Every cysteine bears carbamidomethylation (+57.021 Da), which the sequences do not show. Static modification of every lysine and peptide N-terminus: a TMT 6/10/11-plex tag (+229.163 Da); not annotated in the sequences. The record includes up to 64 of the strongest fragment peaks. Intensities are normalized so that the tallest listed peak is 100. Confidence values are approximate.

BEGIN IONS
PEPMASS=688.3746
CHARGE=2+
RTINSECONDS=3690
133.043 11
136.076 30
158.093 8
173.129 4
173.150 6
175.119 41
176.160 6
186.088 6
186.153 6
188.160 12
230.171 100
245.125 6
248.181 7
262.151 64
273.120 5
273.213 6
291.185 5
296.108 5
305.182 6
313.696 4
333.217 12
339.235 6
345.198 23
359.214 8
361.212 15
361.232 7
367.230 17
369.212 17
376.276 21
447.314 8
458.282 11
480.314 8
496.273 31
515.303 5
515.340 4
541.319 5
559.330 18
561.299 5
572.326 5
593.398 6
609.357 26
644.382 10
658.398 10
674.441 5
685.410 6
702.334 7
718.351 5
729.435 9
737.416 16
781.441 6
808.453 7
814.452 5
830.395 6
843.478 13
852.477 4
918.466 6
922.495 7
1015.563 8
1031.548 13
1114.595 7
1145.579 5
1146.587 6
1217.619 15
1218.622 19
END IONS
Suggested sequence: DLTVANVGDSR
Reliability: 0.99
Modifications: only the fixed ones
Theoretical neutral mass: 1374.7306 Da
Bond coverage: 8 of 10
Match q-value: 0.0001
From protein: Protein phosphatase 1L (Ppm1l, Q8BHN0)
Protein's organism: Mus musculus
Measured neutral mass: 1374.735 Da
Peak annotations: 158.093 y1-NH3 | 175.119 y1 | 230.171 tag ion | 245.125 y2-NH3 | 262.151 y2 | 345.198 b1 | 458.282 b2 | 541.319 b3-H2O | 559.330 b3 | 658.398 b4 | 718.351 y7 | 729.435 b5 | 843.478 b6 | 918.466 y9 | 1031.548 y10 | 1114.595 b9
Apparently also in the isolation window: MPEDQVAK, 2+, precursor 688.39. Ions: 376.276 y1 | 447.314 y2 | 674.441 y4 | 702.334 b4 | 830.395 b5 | 1015.563 y7

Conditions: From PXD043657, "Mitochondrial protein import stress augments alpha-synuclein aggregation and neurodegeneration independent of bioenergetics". organism=Mus musculus. The sample: material: spinal cord, Triton X-100 insoluble fraction; extract: 0.5% Triton X-100 insoluble fraction. Digestion was done with trypsin. The mass spectrometer was Orbitrap Fusion Lumos.